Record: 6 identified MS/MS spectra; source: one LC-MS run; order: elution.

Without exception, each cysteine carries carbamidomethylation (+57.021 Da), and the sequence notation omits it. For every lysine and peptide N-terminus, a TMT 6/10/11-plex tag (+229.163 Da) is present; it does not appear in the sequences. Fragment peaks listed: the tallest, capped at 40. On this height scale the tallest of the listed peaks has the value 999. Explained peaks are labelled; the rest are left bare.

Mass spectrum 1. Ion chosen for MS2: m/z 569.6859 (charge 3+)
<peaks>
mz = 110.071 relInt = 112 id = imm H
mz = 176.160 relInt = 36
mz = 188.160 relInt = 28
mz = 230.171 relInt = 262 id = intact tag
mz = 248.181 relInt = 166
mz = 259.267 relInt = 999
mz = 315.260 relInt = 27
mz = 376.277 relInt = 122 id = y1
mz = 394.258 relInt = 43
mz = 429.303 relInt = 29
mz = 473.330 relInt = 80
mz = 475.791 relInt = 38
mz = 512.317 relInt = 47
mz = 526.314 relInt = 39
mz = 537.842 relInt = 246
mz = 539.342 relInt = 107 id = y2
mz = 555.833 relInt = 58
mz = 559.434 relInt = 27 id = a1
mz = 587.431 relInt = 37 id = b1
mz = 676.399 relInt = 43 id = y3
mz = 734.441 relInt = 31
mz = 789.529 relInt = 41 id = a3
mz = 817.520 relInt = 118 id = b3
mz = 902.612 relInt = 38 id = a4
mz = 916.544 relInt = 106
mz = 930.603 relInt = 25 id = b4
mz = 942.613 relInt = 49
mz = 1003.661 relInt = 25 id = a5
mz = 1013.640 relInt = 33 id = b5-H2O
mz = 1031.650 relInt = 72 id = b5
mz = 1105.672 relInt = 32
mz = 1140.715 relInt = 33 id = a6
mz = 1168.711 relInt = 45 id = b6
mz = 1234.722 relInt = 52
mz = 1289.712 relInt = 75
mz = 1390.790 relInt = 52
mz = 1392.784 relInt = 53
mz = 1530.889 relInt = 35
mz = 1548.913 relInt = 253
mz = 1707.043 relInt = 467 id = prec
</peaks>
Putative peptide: KTELTHYK
ID confidence: very strong, 99%
Close rivals: none close
PTMs: only the fixed ones; Precursor error: +1.4 ppm; Bonds covered: 6 of 7; Protein match: DNA topoisomerase 4 subunit A (parC, Q45066)

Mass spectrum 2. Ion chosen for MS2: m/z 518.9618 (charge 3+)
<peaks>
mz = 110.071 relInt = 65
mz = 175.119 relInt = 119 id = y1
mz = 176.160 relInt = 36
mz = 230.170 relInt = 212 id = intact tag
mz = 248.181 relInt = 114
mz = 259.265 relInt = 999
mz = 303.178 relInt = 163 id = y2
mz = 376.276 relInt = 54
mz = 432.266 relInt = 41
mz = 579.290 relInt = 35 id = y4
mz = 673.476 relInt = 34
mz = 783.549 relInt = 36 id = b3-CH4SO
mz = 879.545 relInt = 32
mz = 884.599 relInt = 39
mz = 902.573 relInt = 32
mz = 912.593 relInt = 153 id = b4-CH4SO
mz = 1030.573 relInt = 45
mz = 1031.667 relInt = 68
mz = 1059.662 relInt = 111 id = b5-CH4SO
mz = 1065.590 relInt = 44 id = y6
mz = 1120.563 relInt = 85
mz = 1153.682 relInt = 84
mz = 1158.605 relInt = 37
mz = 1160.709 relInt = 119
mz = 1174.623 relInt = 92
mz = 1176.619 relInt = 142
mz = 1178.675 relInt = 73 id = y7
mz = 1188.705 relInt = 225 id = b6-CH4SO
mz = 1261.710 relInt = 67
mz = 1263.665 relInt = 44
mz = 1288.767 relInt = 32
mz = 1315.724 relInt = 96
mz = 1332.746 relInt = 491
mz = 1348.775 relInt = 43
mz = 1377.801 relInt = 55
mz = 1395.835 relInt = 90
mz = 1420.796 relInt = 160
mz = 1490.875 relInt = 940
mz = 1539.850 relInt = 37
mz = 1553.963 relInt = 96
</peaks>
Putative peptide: M[Oxidation]LKEFEQR
ID confidence: strong, 90%
Close rivals: none close
PTMs: oxidation on M1; Precursor error: -0.4 ppm; Bonds covered: 5 of 7; Protein match: Trigger factor (tig, P80698)

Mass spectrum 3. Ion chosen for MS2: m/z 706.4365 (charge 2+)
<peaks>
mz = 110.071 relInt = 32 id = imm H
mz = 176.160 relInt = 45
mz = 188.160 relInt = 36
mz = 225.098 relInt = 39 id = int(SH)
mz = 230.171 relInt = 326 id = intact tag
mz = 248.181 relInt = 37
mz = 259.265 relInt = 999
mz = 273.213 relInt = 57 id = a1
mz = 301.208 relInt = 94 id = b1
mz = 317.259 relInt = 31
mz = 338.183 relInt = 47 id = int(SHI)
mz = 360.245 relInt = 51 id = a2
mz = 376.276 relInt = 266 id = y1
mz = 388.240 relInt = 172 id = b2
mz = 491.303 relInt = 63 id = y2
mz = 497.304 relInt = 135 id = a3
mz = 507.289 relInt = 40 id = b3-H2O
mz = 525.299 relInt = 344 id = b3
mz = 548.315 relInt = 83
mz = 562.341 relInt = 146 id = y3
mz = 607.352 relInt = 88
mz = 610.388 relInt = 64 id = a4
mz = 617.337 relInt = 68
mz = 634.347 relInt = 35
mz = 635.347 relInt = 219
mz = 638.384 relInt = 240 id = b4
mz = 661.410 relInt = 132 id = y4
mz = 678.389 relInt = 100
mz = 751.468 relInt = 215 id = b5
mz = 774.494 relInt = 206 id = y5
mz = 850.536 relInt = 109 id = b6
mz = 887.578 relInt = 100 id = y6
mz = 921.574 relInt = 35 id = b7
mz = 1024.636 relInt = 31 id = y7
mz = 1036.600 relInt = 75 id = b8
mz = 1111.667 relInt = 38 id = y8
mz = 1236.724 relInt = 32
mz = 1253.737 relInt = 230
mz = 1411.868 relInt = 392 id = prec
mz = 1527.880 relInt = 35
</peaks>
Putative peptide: ASHILVADK
ID confidence: very strong, 99%
Close rivals: none close
PTMs: only the fixed ones; Precursor error: -1.1 ppm; Bonds covered: 8 of 8; Protein match: Foldase protein PrsA (prsA, P24327)

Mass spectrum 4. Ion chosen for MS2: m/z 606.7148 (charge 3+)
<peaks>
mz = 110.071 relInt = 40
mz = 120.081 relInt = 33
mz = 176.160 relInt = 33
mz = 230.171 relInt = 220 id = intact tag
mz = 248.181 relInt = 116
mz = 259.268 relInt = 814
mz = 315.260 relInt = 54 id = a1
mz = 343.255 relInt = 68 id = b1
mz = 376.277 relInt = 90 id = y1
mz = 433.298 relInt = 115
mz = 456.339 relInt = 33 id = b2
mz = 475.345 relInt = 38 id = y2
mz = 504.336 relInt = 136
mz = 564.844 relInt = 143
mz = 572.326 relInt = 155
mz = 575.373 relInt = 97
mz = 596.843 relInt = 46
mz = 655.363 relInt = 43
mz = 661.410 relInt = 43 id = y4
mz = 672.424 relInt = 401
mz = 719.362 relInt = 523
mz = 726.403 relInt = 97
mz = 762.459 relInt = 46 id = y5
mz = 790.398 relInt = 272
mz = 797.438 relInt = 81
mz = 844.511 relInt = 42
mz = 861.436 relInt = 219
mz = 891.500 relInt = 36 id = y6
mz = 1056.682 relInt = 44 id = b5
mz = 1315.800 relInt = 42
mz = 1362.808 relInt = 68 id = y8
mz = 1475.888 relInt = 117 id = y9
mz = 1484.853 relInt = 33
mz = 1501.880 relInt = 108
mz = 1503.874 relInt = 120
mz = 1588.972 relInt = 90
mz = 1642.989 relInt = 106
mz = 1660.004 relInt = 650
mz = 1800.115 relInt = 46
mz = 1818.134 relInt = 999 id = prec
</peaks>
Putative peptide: LINKETGEVK
ID confidence: strong, 90%
Close rivals: none close
PTMs: only the fixed ones; Precursor error: -0.3 ppm; Bonds covered: 7 of 9; Protein match: DNA-directed RNA polymerase subunit beta (rpoB, P37870)

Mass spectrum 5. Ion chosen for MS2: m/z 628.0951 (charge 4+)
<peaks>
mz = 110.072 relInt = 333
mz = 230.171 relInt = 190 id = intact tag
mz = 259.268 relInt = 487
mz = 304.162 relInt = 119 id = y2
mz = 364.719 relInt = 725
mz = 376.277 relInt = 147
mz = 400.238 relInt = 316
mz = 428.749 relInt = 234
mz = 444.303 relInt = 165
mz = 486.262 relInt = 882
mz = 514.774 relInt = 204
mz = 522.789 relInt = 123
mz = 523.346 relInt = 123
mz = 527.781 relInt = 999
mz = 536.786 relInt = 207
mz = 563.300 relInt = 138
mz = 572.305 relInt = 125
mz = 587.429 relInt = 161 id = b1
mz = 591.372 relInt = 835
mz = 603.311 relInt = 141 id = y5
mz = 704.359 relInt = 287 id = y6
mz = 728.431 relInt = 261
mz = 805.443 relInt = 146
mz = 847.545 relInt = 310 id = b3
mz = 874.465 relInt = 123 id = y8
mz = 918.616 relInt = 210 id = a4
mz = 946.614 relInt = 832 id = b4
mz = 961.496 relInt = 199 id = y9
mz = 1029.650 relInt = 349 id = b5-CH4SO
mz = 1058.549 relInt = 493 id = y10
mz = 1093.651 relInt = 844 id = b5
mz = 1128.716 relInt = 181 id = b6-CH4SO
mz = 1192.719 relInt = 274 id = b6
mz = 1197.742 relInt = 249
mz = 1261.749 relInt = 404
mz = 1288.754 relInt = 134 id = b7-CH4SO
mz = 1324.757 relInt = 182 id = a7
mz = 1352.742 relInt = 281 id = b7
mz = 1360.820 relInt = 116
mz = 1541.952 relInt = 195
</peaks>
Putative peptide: KPYVM[Oxidation]VCVPSGITAVEER
ID confidence: very strong, 99%
Close rivals: none close
PTMs: oxidation on M5; Precursor error: +1.1 ppm; Bonds covered: 12 of 17; Protein match: Cell shape-determining protein MreB (mreB, Q01465)

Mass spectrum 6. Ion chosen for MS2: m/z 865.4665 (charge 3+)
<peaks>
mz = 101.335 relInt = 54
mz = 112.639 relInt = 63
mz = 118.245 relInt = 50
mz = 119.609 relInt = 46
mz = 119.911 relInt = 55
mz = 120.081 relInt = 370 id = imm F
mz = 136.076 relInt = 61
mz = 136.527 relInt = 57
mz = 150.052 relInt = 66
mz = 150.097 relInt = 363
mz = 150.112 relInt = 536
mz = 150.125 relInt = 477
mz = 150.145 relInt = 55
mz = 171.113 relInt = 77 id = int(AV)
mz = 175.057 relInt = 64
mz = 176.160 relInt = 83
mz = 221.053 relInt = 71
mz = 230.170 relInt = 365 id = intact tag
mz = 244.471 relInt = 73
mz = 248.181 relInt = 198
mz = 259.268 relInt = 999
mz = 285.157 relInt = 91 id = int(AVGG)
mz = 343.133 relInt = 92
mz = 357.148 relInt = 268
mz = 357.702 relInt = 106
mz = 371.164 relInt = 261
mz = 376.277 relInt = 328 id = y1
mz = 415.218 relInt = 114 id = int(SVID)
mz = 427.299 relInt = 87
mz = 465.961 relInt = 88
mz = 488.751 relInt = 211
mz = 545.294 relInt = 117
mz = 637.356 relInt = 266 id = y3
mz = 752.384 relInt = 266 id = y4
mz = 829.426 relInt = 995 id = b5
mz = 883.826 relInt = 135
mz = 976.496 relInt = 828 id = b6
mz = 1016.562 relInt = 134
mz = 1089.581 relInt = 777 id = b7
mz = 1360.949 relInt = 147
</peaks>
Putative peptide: EQNIDFLLAVGGGSVIDCTK
ID confidence: strong, 90%
Close rivals: none close
PTMs: only the fixed ones; Precursor error: -2.0 ppm; Bonds covered: 6 of 19; Protein match: Probable NADH-dependent butanol dehydrogenase 1 (yugJ, O05239)

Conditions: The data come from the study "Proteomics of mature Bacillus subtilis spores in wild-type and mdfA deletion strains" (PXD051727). The sample was taken from Bacillus subtilis PY79. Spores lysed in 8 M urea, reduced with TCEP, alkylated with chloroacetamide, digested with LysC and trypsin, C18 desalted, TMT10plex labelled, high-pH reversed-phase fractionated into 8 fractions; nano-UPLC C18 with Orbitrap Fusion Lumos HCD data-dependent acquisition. Sample details: strain: PY79; material: mature spores; extract: high pH reversed-phase peptide fraction; fraction: 5. Protease for the digest: trypsin.